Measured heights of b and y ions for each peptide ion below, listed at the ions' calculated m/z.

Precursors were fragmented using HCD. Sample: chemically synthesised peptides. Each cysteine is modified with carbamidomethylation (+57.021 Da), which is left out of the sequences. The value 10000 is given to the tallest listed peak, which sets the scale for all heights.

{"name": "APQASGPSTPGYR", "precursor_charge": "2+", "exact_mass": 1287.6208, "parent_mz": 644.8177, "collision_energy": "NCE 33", "ions": {"169.097": [2500, "b2"], "175.119": [1000, "y1"], "297.156": [5298, "b3"], "338.182": [200, "y2"], "368.193": [3301, "b4"], "389.198": [700, "y7^2"], "395.204": [300, "y3"], "417.709": [200, "y8^2"], "455.225": [1300, "b5"], "492.257": [5000, "y4"], "512.246": [700, "b6"], "560.773": [400, "y11^2"], "593.304": [800, "y5"], "609.299": [6099, "b7"], "680.336": [600, "y6"], "777.389": [5400, "y7"], "797.379": [100, "b9"], "834.410": [7300, "y8"], "921.442": [10000, "y9"], "992.480": [8799, "y10"], "1120.538": [3601, "y11"], "1217.591": [100, "y12"]}}

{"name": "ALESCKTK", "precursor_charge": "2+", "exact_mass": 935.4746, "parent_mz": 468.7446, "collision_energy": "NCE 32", "ions": {"147.113": [3401, "y1"], "185.128": [4600, "b2"], "248.160": [1801, "y2"], "312.163": [400, "y5^2"], "314.171": [300, "b3"], "376.255": [800, "y3"], "376.684": [900, "y6^2"], "433.226": [2700, "y7^2"], "536.286": [1400, "y4"], "623.318": [6299, "y5"], "752.361": [10000, "y6"], "790.376": [400, "b7"], "865.445": [600, "y7"]}}

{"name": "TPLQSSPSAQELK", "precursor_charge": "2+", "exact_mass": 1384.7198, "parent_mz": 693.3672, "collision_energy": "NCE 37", "ions": {"147.113": [2800, "y1"], "199.108": [6099, "b2"], "260.197": [2800, "y2"], "312.192": [4299, "b3"], "386.714": [700, "y7^2"], "389.239": [1300, "y3"], "440.250": [2200, "b4"], "517.298": [2000, "y4"], "527.282": [600, "b5"], "537.775": [200, "y10^2"], "588.335": [1700, "y5"], "614.314": [800, "b6"], "642.843": [300, "y12^2"], "675.367": [1200, "y6"], "772.420": [10000, "y7"], "859.452": [4299, "y8"], "869.436": [300, "b9"], "946.484": [9302, "y9"], "997.495": [300, "b10"], "1074.543": [2900, "y10"], "1126.537": [200, "b11"], "1187.627": [2900, "y11"]}}

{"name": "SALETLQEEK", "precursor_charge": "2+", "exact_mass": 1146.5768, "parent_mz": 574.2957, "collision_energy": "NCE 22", "ions": {"147.113": [800, "y1"], "159.076": [3999, "b2"], "272.160": [4099, "b3"], "276.155": [800, "y2"], "401.203": [2400, "b4"], "405.198": [1400, "y3"], "438.719": [200, "y7^2"], "495.261": [10000, "y8^2"], "502.251": [900, "b5"], "530.780": [600, "y9^2"], "533.257": [2300, "y4"], "615.335": [600, "b6"], "646.341": [2600, "y5"], "743.393": [400, "b7"], "747.388": [8301, "y6"], "872.436": [300, "b8"], "876.431": [8701, "y7"], "989.515": [4700, "y8"], "1001.479": [400, "b9"], "1060.552": [200, "y9"]}}

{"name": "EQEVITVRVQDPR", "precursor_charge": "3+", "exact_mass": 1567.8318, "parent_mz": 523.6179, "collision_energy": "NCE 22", "ions": {"258.108": [600, "b2"], "272.172": [10000, "y2"], "385.717": [400, "y6^2"], "387.151": [300, "b3"], "435.251": [400, "y7^2"], "485.775": [4700, "y8^2"], "515.257": [200, "y4"], "542.317": [6401, "y9^2"], "591.851": [2100, "y10^2"], "599.304": [200, "b5"], "649.341": [1300, "b11^2"], "656.373": [3601, "y11^2"]}}

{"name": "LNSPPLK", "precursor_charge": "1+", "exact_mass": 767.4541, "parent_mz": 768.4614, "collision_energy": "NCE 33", "ions": {"147.113": [300, "y1"], "228.134": [900, "b2"], "315.166": [1000, "b3"], "357.250": [2000, "y3"], "412.219": [300, "b4"], "454.302": [10000, "y4"], "509.272": [300, "b5"], "541.334": [2800, "y5"], "622.356": [300, "b6"], "655.377": [600, "y6"]}}

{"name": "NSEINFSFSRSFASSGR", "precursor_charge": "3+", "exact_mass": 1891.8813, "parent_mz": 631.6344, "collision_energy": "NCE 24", "ions": {"202.082": [3101, "b2"], "331.125": [2400, "b3"], "406.204": [200, "y4"], "434.225": [100, "y8^2"], "444.209": [800, "b4"], "477.242": [800, "y5"], "477.741": [500, "y9^2"], "551.275": [800, "y10^2"], "558.252": [200, "b5"], "594.791": [3101, "y11^2"], "624.310": [200, "y6"], "668.326": [2700, "y12^2"], "705.320": [200, "b6"], "711.342": [200, "y7"], "725.347": [10000, "y13^2"], "781.889": [8799, "y14^2"], "846.410": [7100, "y15^2"], "889.926": [1400, "y16^2"]}}